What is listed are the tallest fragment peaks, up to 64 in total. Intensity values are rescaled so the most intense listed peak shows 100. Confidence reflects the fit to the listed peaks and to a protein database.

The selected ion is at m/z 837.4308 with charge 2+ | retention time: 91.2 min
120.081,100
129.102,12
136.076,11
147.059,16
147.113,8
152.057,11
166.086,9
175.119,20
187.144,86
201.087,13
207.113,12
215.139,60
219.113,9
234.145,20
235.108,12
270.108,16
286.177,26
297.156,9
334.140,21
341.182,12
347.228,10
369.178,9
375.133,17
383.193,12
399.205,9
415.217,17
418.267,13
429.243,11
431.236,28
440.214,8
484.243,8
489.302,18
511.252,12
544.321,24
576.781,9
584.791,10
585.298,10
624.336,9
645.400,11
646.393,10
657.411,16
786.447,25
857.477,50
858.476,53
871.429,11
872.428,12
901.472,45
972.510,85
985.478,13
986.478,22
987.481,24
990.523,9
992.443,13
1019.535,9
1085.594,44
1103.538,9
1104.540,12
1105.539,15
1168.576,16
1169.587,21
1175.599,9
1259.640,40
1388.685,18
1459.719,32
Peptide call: TIAEC(+71.04)LADEIINAAR
P(correct): 0.90
Modified residues: propionamide on C5
Calculated mass: 1672.8454 Da
Error: +1.0 ppm
Share of listed intensity explained: 44%
Backbone bonds with an ion: 11 of 14
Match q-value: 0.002
Observed mass: 1672.847 Da
Ion assignments:
175.119 y1
187.144 a2
201.087 int(AE)
215.139 b2
286.177 b3
375.133 int(AEC(+71.04))
415.217 b4
431.236 y4
544.321 y5
657.411 y6
786.447 y7
901.472 y8
972.510 y9
1085.594 y10
1259.640 y11
1388.685 y12
1459.719 y13

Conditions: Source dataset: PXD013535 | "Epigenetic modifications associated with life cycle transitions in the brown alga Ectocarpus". The biological source of the sample is Ectocarpus siliculosus. Sample conditions: strain: Ec32; material: histones from isolated nuclei; extract: acid-extracted histones, SDS-PAGE gel band, protease digest. The proteins underwent trypsin digestion. Fragment spectra were generated by HCD and measured on Q Exactive HF-X.